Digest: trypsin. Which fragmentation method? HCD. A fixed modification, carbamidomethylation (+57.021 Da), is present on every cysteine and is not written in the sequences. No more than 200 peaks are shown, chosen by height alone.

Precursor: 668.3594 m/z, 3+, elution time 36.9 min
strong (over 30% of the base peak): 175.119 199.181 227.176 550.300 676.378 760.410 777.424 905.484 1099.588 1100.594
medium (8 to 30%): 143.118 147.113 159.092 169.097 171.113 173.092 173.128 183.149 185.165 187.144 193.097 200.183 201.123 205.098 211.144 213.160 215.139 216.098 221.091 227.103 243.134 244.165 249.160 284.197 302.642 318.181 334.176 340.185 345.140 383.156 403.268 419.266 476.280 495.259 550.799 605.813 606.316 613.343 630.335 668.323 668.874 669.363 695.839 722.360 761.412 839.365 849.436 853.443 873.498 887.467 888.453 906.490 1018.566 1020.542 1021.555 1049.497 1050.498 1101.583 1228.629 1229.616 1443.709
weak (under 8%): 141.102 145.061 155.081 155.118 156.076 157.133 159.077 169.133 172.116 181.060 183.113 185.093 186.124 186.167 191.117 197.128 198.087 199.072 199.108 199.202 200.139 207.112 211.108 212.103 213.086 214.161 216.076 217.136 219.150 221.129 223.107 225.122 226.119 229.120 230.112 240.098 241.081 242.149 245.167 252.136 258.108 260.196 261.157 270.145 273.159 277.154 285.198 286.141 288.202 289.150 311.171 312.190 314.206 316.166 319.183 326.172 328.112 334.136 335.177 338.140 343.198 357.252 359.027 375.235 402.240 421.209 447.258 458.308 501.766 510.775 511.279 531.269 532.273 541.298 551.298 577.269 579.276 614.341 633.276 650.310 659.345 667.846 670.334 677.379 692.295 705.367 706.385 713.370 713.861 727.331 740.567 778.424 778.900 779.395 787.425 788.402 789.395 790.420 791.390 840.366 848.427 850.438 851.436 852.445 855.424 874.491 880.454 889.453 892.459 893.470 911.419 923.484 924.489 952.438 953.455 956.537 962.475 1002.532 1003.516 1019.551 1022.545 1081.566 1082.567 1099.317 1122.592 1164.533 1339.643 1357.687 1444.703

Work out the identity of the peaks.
{"175.119": "y1 +R", "375.235": "y3 +TV", "476.280": "y4 +T", "613.343": "y5 +H", "760.410": "y6 +F", "873.498": "y7 +I", "1002.532": "y8 +E", "501.766": "y8(2+)", "1099.588": "y9 +P", "550.300": "y9(2+)", "1228.629": "y10 +E", "1443.709": "y12 +SQ", "722.360": "y12(2+)", "778.900": "y13(2+) +I", "227.176": "b2 +LL", "284.197": "b3 +G", "447.258": "b4 +Y", "1081.566": "y9-H2O", "1082.567": "y9-NH3", "541.298": "y9-H2O(2+)", "605.813": "y10-H2O(2+)", "1339.643": "y11-NH3", "670.334": "y11-NH3(2+)", "713.370": "y12-H2O(2+)", "713.861": "y12-NH3(2+)", "851.436": "y14-H2O(2+)", "887.467": "b8-NH3", "199.181": "a2", "419.266": "a4", "334.176": "int LGY", "340.185": "int PEI", "345.140": "int SQE", "421.209": "int GYIS", "200.183": "a2 iso1", "285.198": "b3 iso1", "335.177": "int LGY iso1", "550.799": "y9(2+) iso1", "551.298": "y9(2+) iso2", "606.316": "y10-H2O(2+) iso1", "614.341": "y5 iso1", "761.412": "y6 iso1", "779.395": "y13(2+) iso1", "1100.594": "y9 iso1", "1444.703": "y12 iso1"}

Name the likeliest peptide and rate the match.
LLGYISQEPEIFHTTVR [99%]

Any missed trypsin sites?
The peptide contains none.

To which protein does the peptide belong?
Mitochondrial potassium channel ATP-binding subunit (EmuJ_000314200, A0A068XTI8), residues 522 to 538.